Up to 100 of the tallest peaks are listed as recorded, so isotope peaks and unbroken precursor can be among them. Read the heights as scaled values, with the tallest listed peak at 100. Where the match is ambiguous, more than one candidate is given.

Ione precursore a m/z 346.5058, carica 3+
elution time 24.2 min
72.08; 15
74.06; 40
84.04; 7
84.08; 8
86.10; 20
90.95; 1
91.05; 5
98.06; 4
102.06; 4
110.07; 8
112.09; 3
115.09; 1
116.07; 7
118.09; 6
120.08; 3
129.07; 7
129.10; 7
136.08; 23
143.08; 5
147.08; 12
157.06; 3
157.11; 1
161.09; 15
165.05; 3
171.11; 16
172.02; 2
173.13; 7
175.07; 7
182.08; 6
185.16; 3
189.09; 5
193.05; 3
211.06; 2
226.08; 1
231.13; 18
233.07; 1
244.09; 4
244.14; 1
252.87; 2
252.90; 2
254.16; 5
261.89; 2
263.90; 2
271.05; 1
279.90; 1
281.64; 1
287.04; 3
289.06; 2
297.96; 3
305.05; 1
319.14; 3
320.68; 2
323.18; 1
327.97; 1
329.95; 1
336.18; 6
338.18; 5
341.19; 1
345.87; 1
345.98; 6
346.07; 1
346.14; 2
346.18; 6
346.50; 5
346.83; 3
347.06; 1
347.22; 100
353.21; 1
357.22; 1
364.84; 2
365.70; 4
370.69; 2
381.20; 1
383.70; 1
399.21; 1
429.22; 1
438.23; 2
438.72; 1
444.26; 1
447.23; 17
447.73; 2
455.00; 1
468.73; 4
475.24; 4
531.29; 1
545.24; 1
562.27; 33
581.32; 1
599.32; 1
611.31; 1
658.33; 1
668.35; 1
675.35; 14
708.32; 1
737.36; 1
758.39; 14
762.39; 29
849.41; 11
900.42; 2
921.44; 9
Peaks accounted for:
74.06,a1
562.27,y4
762.39,y6
136.08,immonium Y
86.10,immonium L/I
161.09,a2
675.35,y5
147.08,int. SS-CO
849.41,y7
110.07,immonium H
175.07,int. SS
182.08,y1
346.50,p^3
189.09,b2
338.18,y5^2
468.73,y8^2
475.24,y3
319.14,y2
157.06,int. SS-H2O
112.09,immonium R-NH3
545.24,y4-NH3
658.33,y5-NH3
381.20,int. SRH
244.14,int. SR
444.26,int. SISR
281.64,y4^2
357.22,int. ISR
Proposed peptide: TSSSISRHY
Match probability: 99%
Modifications: none; Molecular formula: C43H68N14O16; Calculated mass: 1036.4938 Da; Backbone bonds with an ion: 8 of 8; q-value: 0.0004; Taxon: Homo sapiens; Observed mass: 1036.496 Da

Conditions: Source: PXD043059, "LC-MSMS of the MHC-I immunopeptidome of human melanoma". Sampled organism(s): Homo sapiens. Sample preparation did not include digestion with a protease. Instrument used: orbitrap.